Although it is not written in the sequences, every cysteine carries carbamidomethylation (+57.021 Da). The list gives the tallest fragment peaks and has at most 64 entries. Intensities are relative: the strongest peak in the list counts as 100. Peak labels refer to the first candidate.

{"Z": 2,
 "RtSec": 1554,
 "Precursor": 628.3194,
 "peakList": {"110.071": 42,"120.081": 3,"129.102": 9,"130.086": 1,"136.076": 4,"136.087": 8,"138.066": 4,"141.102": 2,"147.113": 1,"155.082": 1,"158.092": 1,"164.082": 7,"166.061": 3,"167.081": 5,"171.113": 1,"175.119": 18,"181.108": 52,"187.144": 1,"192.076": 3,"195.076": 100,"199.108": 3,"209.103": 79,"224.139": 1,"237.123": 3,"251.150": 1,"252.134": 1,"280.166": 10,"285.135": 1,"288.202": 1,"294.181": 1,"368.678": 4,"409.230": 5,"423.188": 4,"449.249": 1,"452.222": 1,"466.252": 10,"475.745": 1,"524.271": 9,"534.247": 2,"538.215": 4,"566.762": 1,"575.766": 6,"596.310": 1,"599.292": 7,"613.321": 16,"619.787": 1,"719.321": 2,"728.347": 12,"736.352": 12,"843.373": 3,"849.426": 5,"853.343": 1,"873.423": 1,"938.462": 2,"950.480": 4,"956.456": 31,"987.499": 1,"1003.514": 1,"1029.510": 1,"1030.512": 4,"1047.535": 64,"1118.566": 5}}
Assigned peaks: {"175.119": "y(1) +R", "452.222": "y(3) +NY", "599.292": "y(4) +F", "736.352": "y(5) +H", "368.678": "y(5)++", "849.426": "y(6) +I", "950.480": "y(7) +T", "475.745": "y(7)++", "1047.535": "y(8) +P", "524.271": "y(8)++", "1118.566": "y(9) +A", "209.103": "b(2) +HA", "158.092": "y(1)-NH3", "719.321": "y(5)-NH3", "1030.512": "y(8)-NH3", "181.108": "a(2)", "171.113": "internal PT-CO", "199.108": "internal PT", "251.150": "internal IH", "285.135": "internal HF", "449.249": "internal PTIH", "110.071": "imm(H)", "120.081": "imm(F)", "136.076": "imm(Y)"}
Sequence: HAPTIHFNYR, 99%
Mods: none
Elemental formula: C58H82N18O14
Monoisotopic mass: 1254.6258 Da
Bond coverage: 8 of 9
Protein: Oxygen-dependent coproporphyrinogen-III oxidase, mitochondrial (CPOX, P36551)
Residues: 253-262

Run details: The material is from Homo sapiens. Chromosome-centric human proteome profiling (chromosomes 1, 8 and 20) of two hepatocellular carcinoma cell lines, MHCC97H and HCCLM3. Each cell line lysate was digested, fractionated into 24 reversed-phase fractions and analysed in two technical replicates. Conditions of this sample: run type: fraction series; strain: MHCC97H; material: cells; health: hepatocellular carcinoma; method: Q Exactive, data-dependent LC-MS/MS. Fragmentation was carried out by HCD.